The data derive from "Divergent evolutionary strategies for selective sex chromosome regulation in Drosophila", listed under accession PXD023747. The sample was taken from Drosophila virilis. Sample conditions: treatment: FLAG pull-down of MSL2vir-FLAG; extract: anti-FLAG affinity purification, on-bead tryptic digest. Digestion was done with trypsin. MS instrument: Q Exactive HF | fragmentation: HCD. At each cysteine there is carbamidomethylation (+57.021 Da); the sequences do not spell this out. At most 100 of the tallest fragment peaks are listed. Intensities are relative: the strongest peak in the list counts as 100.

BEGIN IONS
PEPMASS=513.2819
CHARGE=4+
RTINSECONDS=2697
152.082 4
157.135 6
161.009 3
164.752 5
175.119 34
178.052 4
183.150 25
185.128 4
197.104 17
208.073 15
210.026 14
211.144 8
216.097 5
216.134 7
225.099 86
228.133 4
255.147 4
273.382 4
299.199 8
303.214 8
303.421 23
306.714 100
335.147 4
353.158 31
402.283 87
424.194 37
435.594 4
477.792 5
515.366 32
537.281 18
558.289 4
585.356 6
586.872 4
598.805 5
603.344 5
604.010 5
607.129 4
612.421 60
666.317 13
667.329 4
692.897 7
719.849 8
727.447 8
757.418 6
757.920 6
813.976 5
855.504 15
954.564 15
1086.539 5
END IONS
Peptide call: SHQALENTSKVQDPIVKR
Confidence: 0.99
Modified residues: none; Elemental formula: C87H148N28O29; Error: +0.9 ppm; Explained intensity: 84%; From protein: Ribosome biogenesis protein NOP53 (Dvir\GJ15381, B4MD84); Organism: Drosophila virilis; Observed mass: 2049.098 Da; Order not shown by the fragments: S1-H2, N7-T8, S9-K10
Fragment matches: y1+ (175.119), y2+ (303.214), y3+ (402.283), y4+ (515.366), y5+ (612.421), y5++ (306.714), y6+ (727.447), y7+ (855.504), y8+ (954.564), y8++ (477.792), y10++ (585.356), y12++ (692.897), y13++ (757.418), b2+ (225.099), b3+ (353.158), b4+ (424.194), b5+ (537.281), b6+ (666.317), b13++ (719.849), b3-H2O+ (335.147), a2+ (197.104), int. AL-CO (157.135), int. PI-CO (183.150), int. AL (185.128), int. PI (211.144), int. NT (216.097), int. SK (216.134), int. VQ (228.133), y13++ iso1 (757.920)